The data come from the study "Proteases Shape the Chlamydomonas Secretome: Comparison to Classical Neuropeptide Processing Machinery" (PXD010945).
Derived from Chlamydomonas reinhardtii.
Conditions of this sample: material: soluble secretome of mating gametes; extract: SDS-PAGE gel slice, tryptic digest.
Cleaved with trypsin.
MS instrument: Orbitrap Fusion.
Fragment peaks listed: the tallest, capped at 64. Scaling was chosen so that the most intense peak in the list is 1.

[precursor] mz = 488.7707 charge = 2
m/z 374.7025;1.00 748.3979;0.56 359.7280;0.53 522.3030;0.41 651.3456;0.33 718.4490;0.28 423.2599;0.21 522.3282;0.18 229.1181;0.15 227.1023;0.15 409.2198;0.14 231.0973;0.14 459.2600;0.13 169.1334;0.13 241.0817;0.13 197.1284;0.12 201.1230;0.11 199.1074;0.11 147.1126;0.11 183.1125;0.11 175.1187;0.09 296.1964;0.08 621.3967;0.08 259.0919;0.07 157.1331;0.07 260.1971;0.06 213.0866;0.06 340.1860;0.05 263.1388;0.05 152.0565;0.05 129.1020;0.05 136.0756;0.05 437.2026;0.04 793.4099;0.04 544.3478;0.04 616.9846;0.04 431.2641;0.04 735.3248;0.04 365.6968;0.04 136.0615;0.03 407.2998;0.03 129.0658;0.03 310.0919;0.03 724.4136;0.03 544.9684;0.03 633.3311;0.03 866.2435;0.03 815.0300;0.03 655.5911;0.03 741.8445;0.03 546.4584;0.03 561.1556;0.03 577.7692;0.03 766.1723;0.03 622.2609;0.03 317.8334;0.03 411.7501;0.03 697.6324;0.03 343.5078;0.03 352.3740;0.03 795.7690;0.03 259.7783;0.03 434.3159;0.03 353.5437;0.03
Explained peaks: 129.1020 y1-H2O, 136.0756 immonium Y, 147.1126 y1, 231.0973 a2, 241.0817 b2-H2O, 259.0919 b2, 260.1971 y2, 296.1964 internal PVV, 359.7280 y6++, 423.2599 y3, 437.2026 b4-H2O, 459.2600 internal PVVY, 522.3282 y4, 621.3967 y5, 718.4490 y6
Candidate: EEPVVYIK
ID confidence: confident, 99%
Theoretical neutral mass: 975.5277 Da
Precursor mass error: -0.9 ppm
Explained intensity: 31%
Backbone bonds with an ion: 6 of 7
Source protein: Paladin (CHLRE_01g054800v5, A0A2K3E8A8)
Probable second peptide in the scan: LDPELYAR [z=2] - 175.1187 y1, 229.1181 b2, 409.2198 y3, 522.3030 y4, 651.3456 y5, 748.3979 y6